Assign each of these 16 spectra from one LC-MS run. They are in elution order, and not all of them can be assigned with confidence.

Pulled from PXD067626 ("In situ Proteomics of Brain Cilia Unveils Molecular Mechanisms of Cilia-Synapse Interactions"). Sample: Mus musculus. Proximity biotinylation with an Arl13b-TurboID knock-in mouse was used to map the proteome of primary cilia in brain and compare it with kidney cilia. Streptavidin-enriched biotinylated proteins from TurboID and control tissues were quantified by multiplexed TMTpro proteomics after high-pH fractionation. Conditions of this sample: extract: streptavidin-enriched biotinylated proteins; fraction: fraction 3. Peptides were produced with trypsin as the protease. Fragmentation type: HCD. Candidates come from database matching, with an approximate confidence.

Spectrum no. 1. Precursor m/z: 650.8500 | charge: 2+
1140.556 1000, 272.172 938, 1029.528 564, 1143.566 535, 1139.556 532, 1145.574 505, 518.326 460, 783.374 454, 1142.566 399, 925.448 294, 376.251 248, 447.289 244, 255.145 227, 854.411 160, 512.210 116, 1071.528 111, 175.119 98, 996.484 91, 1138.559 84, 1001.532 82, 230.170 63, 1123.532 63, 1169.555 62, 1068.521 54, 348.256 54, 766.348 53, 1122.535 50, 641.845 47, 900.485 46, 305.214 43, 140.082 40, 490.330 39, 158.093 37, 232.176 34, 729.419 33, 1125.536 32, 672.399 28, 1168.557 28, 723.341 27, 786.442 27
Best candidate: [TMTpro]-AAAPGGGGGEPR (prob. 99%)
Mods: a TMTpro tag on the N-terminus; Calculated monoisotopic mass: 1299.6856 Da; Backbone bonds with an ion: 9 of 11; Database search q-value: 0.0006
Ion assignments:
272.172  y2
1029.528  b10
518.326  b3
783.374  y9
925.448  y11
376.251  b1
447.289  b2
255.145  y2-NH3
854.411  y10
175.119  y1
1001.532  a10
348.256  a1
766.348  y9-NH3
641.845  precursor-H2O++
900.485  b9
305.214  whole tag
490.330  a3
158.093  y1-NH3
729.419  b6
672.399  b5
786.442  b7

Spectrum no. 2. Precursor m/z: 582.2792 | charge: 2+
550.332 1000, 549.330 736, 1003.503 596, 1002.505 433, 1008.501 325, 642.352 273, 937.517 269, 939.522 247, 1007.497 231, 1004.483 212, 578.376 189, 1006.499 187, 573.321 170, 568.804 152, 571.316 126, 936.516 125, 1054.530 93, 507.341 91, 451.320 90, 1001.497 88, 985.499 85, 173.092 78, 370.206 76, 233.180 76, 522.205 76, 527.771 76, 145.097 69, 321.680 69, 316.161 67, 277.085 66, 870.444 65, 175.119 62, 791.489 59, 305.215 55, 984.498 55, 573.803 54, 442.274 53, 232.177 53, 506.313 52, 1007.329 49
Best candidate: [TMTpro]-HEAPMQM[Oxidation] (prob. 75%)
Ion assignments:
642.352  b3
571.316  b2
370.206  b4++
522.205  y4
277.085  y2-NH3
870.444  b5
305.215  whole tag
442.274  b1

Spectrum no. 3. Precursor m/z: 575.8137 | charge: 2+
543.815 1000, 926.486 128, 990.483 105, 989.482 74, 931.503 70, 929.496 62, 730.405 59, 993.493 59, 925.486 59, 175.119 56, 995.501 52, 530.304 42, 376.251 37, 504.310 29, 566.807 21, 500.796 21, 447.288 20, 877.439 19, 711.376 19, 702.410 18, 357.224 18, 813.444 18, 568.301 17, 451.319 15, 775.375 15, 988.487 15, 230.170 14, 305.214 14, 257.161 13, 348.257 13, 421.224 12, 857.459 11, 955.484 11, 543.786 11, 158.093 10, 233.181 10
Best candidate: [TMTpro]-AAGPEM[Oxidation]VR (prob. 85%)
Mods: a TMTpro tag on the N-terminus and oxidation on M6; Calculated monoisotopic mass: 1149.6137 Da; Backbone bonds with an ion: 6 of 7; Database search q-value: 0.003
Ion assignments:
543.815  precursor-CH4SO++
730.405  b5
175.119  y1
376.251  b1
504.310  b3
566.807  precursor-H2O++
447.288  b2
877.439  b6
711.376  y7-CH4SO
702.410  a5
357.224  y3-CH4SO
813.444  b6-CH4SO
775.375  y7
305.214  whole tag
257.161  y2-NH3
348.257  a1
421.224  y3
158.093  y1-NH3

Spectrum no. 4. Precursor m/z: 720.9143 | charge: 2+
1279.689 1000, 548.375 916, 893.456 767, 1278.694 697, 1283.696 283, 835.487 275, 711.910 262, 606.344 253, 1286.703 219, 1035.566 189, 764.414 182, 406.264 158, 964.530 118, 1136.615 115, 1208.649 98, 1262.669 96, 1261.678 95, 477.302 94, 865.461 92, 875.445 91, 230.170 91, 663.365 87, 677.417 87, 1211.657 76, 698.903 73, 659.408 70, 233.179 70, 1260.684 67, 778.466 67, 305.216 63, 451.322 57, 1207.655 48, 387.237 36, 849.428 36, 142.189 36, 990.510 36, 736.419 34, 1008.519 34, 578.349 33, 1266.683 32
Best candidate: [TMTpro]-TAEGTEPK[TMTpro] (prob. 99%)
Mods: a TMTpro tag on the N-terminus and a TMTpro tag on K8; Calculated monoisotopic mass: 1439.8117 Da; Backbone bonds with an ion: 7 of 7; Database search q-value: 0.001
Ion assignments:
548.375  y2
893.456  b6
835.487  y5
711.910  precursor-H2O++
606.344  b3
1035.566  y7
764.414  b5
406.264  b1
964.530  y6
477.302  b2
865.461  a6
875.445  b6-H2O
663.365  b4
677.417  y3
659.408  y3-H2O
778.466  y4
305.216  whole tag
451.322  y1
990.510  b7
736.419  a5
578.349  a3

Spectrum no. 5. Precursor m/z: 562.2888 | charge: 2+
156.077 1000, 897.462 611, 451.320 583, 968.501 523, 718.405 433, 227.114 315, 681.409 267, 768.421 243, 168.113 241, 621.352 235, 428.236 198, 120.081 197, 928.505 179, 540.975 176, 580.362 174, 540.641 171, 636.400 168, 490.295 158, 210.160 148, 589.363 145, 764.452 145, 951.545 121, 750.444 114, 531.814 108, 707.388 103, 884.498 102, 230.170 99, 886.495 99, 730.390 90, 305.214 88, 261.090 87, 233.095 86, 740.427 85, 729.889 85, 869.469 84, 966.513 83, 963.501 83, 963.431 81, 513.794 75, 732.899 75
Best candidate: [TMTpro]-GTTGFEAH (prob. 95%)
Mods: a TMTpro tag on the N-terminus; Calculated monoisotopic mass: 1122.5630 Da; Backbone bonds with an ion: 4 of 7; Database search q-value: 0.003
Ion assignments:
156.077  y1
897.462  b6
968.501  b7
227.114  y2
768.421  b5
621.352  b4
120.081  immonium F
305.214  whole tag
740.427  a5
869.469  a6

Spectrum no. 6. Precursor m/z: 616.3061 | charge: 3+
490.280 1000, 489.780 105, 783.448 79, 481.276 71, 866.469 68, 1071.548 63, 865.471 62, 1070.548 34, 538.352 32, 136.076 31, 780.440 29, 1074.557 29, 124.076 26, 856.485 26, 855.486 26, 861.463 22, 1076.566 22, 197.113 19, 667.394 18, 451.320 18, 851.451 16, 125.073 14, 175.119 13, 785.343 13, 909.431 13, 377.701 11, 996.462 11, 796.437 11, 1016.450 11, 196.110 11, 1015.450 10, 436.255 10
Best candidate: [TMTpro]-ESLC[Carbamidomethyl]DSPHQNLSR (prob. 80%)
Ion assignments:
851.451  y7
175.119  y1
909.431  b5
377.701  y6++
996.462  b6

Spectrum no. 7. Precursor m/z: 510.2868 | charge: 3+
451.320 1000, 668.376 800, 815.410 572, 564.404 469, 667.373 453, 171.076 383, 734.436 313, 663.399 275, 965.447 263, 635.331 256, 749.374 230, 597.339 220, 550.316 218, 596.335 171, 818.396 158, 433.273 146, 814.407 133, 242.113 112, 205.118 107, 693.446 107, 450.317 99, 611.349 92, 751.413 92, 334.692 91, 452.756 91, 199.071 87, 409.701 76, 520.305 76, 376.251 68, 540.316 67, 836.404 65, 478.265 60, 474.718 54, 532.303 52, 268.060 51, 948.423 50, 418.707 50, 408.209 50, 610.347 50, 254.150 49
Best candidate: [TMTpro]-GASN[Deamidated]NSEIK[TMTpro] (prob. 95%)
Mods: a TMTpro tag on the N-terminus, deamidation on N4 and a TMTpro tag on K9; Calculated monoisotopic mass: 1527.8390 Da; Backbone bonds with an ion: 7 of 8; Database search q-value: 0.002
Ion assignments:
451.320  y1
564.404  y2
965.447  b7
635.331  b4
749.374  b5
818.396  b6-H2O
433.273  b2
693.446  y3
520.305  b3
836.404  b6
948.423  b7-NH3

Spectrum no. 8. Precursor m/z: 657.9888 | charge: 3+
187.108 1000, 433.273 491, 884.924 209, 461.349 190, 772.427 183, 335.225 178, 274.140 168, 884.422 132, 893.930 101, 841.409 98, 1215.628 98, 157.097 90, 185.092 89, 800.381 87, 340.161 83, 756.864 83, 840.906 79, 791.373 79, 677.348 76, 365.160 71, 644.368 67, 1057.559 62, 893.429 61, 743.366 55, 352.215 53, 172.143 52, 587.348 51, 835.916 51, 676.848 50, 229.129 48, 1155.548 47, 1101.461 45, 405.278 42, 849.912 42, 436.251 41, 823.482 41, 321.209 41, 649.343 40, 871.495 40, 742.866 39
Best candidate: [TMTpro]-QPGGQVADSAHC[Carbamidomethyl]SVSPA (prob. 99%)
Mods: a TMTpro tag on the N-terminus and carbamidomethylation on C12; Calculated monoisotopic mass: 1970.9441 Da; Backbone bonds with an ion: 12 of 16; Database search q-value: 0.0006
Ion assignments:
187.108  y2
433.273  b1
884.924  b15-H2O++ 13C
772.427  b5
274.140  y3
884.422  b15-H2O++
893.930  b15++ 13C
841.409  b14-H2O++ 13C
1215.628  b10
157.097  internal SP-CO
185.092  internal SP
800.381  b13++
340.161  internal PGGQ
756.864  b12++
840.906  b14-H2O++
791.373  b13-H2O++
677.348  b11++ 13C
644.368  b4
1057.559  b8
893.429  b15++
587.348  b3
676.848  b11++
1101.461  y11
405.278  a1
849.912  b14++
871.495  b6

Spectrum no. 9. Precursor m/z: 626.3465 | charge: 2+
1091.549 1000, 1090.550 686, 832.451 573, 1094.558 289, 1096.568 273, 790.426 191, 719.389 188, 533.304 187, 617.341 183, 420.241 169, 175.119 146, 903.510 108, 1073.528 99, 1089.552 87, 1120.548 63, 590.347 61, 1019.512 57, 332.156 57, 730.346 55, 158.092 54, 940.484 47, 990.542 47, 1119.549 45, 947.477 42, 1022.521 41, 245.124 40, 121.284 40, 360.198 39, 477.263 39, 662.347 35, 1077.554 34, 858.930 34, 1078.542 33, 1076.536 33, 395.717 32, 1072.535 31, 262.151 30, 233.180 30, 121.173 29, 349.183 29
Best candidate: [TMTpro]-DGIEALSSR (prob. 99%)
Mods: a TMTpro tag on the N-terminus; Calculated monoisotopic mass: 1250.6791 Da; Backbone bonds with an ion: 8 of 8; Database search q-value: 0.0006
Ion assignments:
832.451  y8
790.426  b5
719.389  b4
533.304  y5
617.341  precursor-H2O++
420.241  b1
175.119  y1
903.510  b6
590.347  b3
332.156  y3-NH3
158.092  y1-NH3
990.542  b7
245.124  y2-NH3
477.263  b2
662.347  y6
262.151  y2
349.183  y3

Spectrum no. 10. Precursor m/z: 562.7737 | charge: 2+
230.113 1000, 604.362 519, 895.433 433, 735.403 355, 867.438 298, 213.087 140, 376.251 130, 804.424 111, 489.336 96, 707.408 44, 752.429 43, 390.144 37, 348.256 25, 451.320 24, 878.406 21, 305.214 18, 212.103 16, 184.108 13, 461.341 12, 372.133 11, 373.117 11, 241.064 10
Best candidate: [TMTpro]-AIDMC[Carbamidomethyl]PN (prob. 98%)
Mods: a TMTpro tag on the N-terminus and carbamidomethylation on C5; Calculated monoisotopic mass: 1123.5327 Da; Backbone bonds with an ion: 5 of 6; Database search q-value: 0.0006
Ion assignments:
230.113  y2
604.362  b3
895.433  b5
735.403  b4
867.438  a5
213.087  y2-NH3
376.251  b1
489.336  b2
707.408  a4
390.144  y3
348.256  a1
305.214  whole tag
212.103  y2-H2O
461.341  a2
372.133  y3-H2O
373.117  y3-NH3

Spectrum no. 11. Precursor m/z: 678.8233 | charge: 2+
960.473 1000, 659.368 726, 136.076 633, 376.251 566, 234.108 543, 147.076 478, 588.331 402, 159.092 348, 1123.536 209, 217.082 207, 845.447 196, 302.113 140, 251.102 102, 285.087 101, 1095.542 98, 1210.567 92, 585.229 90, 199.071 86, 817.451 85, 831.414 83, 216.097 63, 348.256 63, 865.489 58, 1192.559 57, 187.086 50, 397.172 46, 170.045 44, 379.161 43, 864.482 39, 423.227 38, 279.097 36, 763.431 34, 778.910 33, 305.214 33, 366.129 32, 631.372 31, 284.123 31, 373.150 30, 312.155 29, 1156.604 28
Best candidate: [TMTpro]-APDAWDYSQ (prob. 99%)
Mods: a TMTpro tag on the N-terminus; Calculated monoisotopic mass: 1355.6318 Da; Backbone bonds with an ion: 7 of 8; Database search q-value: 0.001
Ion assignments:
960.473  b6
659.368  b4
136.076  immonium Y
376.251  b1
234.108  y2
147.076  y1
588.331  b3
159.092  immonium W
1123.536  b7
217.082  y2-NH3
845.447  b5
302.113  internal WD
251.102  internal YS
1095.542  a7
1210.567  b8
585.229  internal PDAWD
817.451  a5
216.097  y2-H2O
348.256  a1
1192.559  b8-H2O
397.172  y3
379.161  y3-H2O
279.097  internal DY
305.214  whole tag
366.129  internal DYS
631.372  a4
284.123  internal PDA
373.150  internal DAW

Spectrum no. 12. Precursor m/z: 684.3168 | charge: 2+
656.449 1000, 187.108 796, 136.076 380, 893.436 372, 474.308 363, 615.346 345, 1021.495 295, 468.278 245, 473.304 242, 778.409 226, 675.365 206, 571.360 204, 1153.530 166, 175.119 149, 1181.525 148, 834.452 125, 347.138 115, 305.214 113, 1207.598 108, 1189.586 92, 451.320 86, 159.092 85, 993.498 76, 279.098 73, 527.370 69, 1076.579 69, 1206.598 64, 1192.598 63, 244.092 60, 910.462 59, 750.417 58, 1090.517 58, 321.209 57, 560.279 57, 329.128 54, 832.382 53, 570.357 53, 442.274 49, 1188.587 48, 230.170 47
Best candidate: [TMTpro]-YFYDQC[Carbamidomethyl]PA (prob. 99%)
Mods: a TMTpro tag on the N-terminus and carbamidomethylation on C6; Calculated monoisotopic mass: 1366.6188 Da; Backbone bonds with an ion: 6 of 7; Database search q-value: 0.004
Ion assignments:
187.108  y2
136.076  immonium Y
893.436  b4
615.346  b2
1021.495  b5
468.278  b1
778.409  b3
1153.530  a6
1181.525  b6
347.138  y3
305.214  whole tag
993.498  a5
279.098  internal YD
244.092  internal DQ
750.417  a3
329.128  y3-H2O

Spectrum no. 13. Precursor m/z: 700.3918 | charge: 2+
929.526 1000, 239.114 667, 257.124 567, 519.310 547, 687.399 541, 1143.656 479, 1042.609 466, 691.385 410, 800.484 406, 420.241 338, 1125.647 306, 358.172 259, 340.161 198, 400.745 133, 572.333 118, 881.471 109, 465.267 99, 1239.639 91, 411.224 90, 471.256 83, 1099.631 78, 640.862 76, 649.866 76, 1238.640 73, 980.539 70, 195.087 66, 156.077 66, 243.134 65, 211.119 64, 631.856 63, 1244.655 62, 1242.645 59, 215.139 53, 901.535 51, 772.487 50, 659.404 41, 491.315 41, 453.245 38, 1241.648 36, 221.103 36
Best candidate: [TMTpro]-DVPALEITHT (prob. 99%)
Mods: a TMTpro tag on the N-terminus; Calculated monoisotopic mass: 1398.7679 Da; Backbone bonds with an ion: 8 of 9; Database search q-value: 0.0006
Ion assignments:
929.526  b6
239.114  y2-H2O
257.124  y2
519.310  b2
687.399  b4
1143.656  b8
1042.609  b7
691.385  precursor-H2O++
800.484  b5
420.241  b1
1125.647  b8-H2O
358.172  y3
340.161  y3-H2O
881.471  y8
411.224  internal PALE
471.256  y4
640.862  b9++
980.539  y9
243.134  internal LE
631.856  b9-H2O++
215.139  internal IT
901.535  a6
772.487  a5
659.404  a4
491.315  a2
453.245  y4-H2O

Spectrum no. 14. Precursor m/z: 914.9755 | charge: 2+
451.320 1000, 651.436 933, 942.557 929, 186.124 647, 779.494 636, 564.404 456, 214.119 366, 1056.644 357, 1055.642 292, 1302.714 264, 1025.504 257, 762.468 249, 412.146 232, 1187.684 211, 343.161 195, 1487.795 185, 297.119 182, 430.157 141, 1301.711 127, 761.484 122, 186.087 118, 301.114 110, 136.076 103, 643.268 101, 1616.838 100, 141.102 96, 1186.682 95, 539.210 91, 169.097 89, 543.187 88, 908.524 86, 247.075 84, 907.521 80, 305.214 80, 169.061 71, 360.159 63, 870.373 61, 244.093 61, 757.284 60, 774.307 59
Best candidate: NVEGQDMLYQSLK[TMTpro] (prob. 99%)
Mods: a TMTpro tag on K13; Calculated monoisotopic mass: 1827.9361 Da; Backbone bonds with an ion: 10 of 12; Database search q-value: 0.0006
Ion assignments:
451.320  y1
651.436  y3
942.557  y5
186.124  a2
779.494  y4
564.404  y2
214.119  b2
1056.644  y6 13C
1055.642  y6
762.468  y4-NH3
343.161  b3
430.157  internal EGQD
1301.711  y8
761.484  y4-H2O
186.087  internal GQ
301.114  internal GQD
136.076  immonium Y
643.268  b6
1186.682  y7
247.075  internal DM
305.214  whole tag
360.159  internal DML
870.373  b8-NH3
244.093  internal QD
757.284  b7-NH3
774.307  b7

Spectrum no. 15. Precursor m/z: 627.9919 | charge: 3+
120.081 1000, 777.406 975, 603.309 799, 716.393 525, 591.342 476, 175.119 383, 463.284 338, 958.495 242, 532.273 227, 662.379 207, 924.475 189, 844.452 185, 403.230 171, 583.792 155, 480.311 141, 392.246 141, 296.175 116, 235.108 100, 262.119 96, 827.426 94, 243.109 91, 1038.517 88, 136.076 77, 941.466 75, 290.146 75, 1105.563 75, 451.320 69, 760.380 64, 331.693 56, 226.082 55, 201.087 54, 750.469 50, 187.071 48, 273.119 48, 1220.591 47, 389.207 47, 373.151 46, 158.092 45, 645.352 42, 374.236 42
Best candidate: [TMTpro]-SAQADFNQLAELDR (prob. 99%)
Mods: a TMTpro tag on the N-terminus; Calculated monoisotopic mass: 1880.9553 Da; Backbone bonds with an ion: 13 of 13; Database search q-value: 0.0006
Ion assignments:
120.081  immonium F
777.406  b5
603.309  y5
716.393  y6
591.342  b3
175.119  y1
463.284  b2
958.495  y8
532.273  y4
662.379  b4
924.475  b6
844.452  y7
403.230  y3
392.246  b1
262.119  internal FN
827.426  y7-NH3
243.109  internal NQ
1038.517  b7
941.466  y8-NH3
290.146  y2
1105.563  y9
760.380  b5-NH3
201.087  internal AE
187.071  internal AD
273.119  y2-NH3
1220.591  y10
158.092  y1-NH3
645.352  b4-NH3

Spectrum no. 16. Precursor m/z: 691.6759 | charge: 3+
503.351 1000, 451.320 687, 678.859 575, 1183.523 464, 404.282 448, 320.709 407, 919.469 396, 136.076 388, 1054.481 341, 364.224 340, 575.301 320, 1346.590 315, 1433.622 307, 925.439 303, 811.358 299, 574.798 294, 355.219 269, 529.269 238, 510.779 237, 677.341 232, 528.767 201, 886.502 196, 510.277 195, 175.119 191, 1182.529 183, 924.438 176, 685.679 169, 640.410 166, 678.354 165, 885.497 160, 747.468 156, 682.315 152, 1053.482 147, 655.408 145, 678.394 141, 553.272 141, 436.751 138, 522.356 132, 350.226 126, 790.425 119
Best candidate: [TMTpro]-VVHSYEELEENYTR via the M+1 peak (prob. 35%)
Ion assignments:
503.351  b2
1183.523  y9 13C
404.282  b1
320.709  b3++
136.076  immonium Y
1054.481  y8 13C
364.224  b4++
575.301  b7++ 13C
925.439  y7 13C
811.358  y6
574.798  b7++
355.219  b4-H2O++
510.779  b6++ 13C
510.277  b6++
175.119  y1
1182.529  y9
924.438  y7
640.410  b3
682.315  y5
1053.482  y8
553.272  y4
436.751  b5-H2O++